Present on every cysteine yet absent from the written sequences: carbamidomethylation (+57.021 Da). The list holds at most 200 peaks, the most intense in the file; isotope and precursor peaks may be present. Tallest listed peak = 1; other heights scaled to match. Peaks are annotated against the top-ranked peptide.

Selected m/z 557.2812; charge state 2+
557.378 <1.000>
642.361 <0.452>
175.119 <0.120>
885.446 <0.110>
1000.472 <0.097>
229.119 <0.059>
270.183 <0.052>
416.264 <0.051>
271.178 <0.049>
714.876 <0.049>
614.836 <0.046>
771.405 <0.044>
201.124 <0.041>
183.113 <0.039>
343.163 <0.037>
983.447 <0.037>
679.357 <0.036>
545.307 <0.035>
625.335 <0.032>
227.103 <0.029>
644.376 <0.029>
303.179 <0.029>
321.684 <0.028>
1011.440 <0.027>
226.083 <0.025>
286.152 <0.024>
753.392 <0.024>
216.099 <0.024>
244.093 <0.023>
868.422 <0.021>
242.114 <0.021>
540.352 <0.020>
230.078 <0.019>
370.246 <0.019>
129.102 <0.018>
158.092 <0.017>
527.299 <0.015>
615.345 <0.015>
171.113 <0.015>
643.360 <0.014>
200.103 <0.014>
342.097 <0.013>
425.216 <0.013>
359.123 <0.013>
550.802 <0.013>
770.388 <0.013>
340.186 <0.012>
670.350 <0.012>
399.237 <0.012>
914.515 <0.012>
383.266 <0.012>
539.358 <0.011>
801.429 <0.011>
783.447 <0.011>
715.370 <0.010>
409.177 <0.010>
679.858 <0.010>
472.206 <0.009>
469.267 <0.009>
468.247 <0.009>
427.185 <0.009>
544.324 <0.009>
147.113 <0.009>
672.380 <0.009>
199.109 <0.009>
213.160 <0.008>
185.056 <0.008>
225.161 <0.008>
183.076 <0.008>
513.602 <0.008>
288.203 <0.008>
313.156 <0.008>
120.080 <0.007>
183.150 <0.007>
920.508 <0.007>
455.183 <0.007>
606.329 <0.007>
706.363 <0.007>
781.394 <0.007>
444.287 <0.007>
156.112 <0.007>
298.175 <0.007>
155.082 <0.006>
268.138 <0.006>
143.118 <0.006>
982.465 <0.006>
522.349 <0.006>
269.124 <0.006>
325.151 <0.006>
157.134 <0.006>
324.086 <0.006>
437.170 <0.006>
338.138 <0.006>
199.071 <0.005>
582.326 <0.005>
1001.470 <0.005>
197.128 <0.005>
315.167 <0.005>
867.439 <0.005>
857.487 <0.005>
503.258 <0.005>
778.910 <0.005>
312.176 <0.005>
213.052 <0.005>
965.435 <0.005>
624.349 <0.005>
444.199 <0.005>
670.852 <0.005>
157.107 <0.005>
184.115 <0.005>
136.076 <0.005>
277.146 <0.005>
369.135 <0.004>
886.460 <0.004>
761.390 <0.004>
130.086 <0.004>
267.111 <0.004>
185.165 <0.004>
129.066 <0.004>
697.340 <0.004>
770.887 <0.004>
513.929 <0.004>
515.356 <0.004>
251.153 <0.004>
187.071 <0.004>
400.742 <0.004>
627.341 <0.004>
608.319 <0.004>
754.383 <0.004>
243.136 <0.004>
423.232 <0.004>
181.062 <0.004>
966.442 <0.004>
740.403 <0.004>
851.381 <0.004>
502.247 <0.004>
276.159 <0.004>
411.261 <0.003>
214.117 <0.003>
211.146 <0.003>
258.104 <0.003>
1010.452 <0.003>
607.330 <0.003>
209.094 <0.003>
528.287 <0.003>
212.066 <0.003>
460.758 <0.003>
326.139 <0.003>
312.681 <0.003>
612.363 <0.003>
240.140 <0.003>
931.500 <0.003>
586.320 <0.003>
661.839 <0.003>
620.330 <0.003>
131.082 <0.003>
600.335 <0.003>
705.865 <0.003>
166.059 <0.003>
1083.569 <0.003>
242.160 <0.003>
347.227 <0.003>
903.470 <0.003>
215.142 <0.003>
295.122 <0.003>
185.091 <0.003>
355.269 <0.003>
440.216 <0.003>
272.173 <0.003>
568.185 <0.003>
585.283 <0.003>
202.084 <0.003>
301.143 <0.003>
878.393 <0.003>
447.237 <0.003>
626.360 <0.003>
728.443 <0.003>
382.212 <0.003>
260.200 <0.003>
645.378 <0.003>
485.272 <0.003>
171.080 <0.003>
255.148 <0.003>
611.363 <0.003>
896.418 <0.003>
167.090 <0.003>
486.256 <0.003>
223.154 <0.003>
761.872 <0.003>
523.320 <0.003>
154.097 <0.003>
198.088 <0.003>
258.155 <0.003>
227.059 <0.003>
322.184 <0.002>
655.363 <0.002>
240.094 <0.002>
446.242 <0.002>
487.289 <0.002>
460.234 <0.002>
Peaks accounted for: 158.092 y1-NH3; 175.119 y1; 199.109 int. EP-CO; 201.124 a2; 202.084 int. DN-CO; 209.094 int. EP-H2O; 215.142 int. EI-CO; 216.099 int. NE-CO; 226.083 int. NE-H2O; 227.103 int. EP; 229.119 b2; 230.078 int. DN; 243.136 int. EI; 244.093 int. NE; 286.152 y2-NH3; 303.179 y2; 315.167 a3; 321.684 y5^2; 322.184 y5^2+i; 325.151 b3-H2O; 326.139 b3-NH3; 340.186 int. PEI; 343.163 b3; 359.123 int. DNE; 399.237 y3-NH3; 416.264 y3; 455.183 b4-NH3; 468.247 int. PEIQ; 472.206 b4; 527.299 y4-H2O; 545.307 y4; 624.349 y5-H2O; 625.335 y5-NH3; 642.361 y5; 643.360 y5+i; 753.392 y6-H2O; 754.383 y6-NH3; 771.405 y6; 867.439 y7-H2O; 868.422 y7-NH3; 885.446 y7; 982.465 y8-H2O; 983.447 y8-NH3; 1000.472 y8; 1001.470 y8+i
Proposed peptide: LDNEPEIQR
Chance of being right: 99%
Modifications: none
Molecular formula: C46H76N14O18
Monoisotopic mass: 1112.5462 Da
Precursor mass error: +1.5 ppm
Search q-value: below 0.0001
From protein: Peroxisomal acyl-coenzyme A oxidase 2 (Acox2, Q9QXD1)
Position in protein: 562-570
Protein's organism: Mus musculus

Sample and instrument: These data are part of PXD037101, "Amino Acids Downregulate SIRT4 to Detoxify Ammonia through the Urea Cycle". The sample derives from Mus musculus. Experimental condition: material: liver; extract: carbamyl-lysine peptide immunoenrichment. Proteolysis: trypsin. The instrument in this experiment was Orbitrap Fusion Lumos; ions were fragmented by HCD.